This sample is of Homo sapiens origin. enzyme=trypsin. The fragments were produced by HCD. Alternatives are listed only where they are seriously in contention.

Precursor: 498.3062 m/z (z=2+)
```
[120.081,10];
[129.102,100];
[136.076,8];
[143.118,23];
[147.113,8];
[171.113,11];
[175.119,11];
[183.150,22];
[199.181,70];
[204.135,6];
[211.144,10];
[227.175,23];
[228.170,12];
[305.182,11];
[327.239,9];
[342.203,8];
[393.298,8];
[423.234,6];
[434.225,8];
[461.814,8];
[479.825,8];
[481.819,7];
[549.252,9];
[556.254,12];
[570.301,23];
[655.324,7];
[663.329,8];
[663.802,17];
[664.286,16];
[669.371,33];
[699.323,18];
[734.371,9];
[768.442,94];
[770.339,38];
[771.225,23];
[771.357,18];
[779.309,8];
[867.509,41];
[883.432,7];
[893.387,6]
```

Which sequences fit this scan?
KVVVFFTR (99%)

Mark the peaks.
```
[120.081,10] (imm. F);
[129.102,100] (?);
[136.076,8] (?);
[143.118,23] (?);
[147.113,8] (?);
[171.113,11] (?);
[175.119,11] (y1);
[183.150,22] (?);
[199.181,70] (?);
[204.135,6] (?);
[211.144,10] (b2-NH3);
[227.175,23] (?);
[228.170,12] (b2);
[305.182,11] (?);
[327.239,9] (b3);
[342.203,8] (?);
[393.298,8] (?);
[423.234,6] (y3);
[434.225,8] (?);
[461.814,8] (?);
[479.825,8] (?);
[481.819,7] (?);
[549.252,9] (?);
[556.254,12] (?);
[570.301,23] (y4);
[655.324,7] (?);
[663.329,8] (?);
[663.802,17] (?);
[664.286,16] (?);
[669.371,33] (y5);
[699.323,18] (?);
[734.371,9] (?);
[768.442,94] (y6);
[770.339,38] (?);
[771.225,23] (?);
[771.357,18] (?);
[779.309,8] (?);
[867.509,41] (y7);
[883.432,7] (?);
[893.387,6] (?)
```

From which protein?
SPRY domain-containing protein 3 (SPRYD3, Q8NCJ5), residues 396 to 403.